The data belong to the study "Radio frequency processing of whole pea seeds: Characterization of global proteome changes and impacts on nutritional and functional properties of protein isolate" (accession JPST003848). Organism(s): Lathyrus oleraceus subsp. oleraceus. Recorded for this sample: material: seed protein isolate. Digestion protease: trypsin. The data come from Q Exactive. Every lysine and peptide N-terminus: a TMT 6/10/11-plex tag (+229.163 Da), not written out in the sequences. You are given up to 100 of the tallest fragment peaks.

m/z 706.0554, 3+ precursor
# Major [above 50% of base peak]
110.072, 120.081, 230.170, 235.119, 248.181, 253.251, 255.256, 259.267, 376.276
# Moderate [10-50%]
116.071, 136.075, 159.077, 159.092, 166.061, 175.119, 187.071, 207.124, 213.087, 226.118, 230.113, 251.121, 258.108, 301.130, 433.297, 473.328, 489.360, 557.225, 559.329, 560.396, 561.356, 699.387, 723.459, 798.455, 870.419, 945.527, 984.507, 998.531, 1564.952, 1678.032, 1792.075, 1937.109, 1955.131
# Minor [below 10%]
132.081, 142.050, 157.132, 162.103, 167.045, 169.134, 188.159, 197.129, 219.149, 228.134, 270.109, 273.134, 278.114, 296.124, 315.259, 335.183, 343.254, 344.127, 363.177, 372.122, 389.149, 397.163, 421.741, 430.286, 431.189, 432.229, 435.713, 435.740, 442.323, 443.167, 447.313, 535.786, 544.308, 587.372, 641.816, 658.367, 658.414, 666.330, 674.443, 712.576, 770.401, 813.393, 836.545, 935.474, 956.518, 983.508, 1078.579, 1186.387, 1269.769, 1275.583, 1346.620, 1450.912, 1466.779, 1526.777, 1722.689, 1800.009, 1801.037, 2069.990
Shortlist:
1) SDFSFGLFTGGLANPK, probability 0.90
Mods: only the fixed ones
Elemental formula: C93[13C]8H152N20[15N]2O27
Monoisotopic mass: 2115.1406 Da
Mass error: +1.8 ppm
Cleavages seen: 9 of 15
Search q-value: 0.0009
Protein match: Purple acid phosphatase (KIW84_043786, A0A9D5AS75)
Residues: 141-156
Protein's organism: Pisum sativum
Labelled peaks:
mz,ion
376.28,y_1
473.33,y_2
587.37,y_3
658.41,y_4
432.23,b_2
666.33,b_4
813.39,b_5
870.42,b_6
983.51,b_7
120.08,immonium F
230.17,tag ion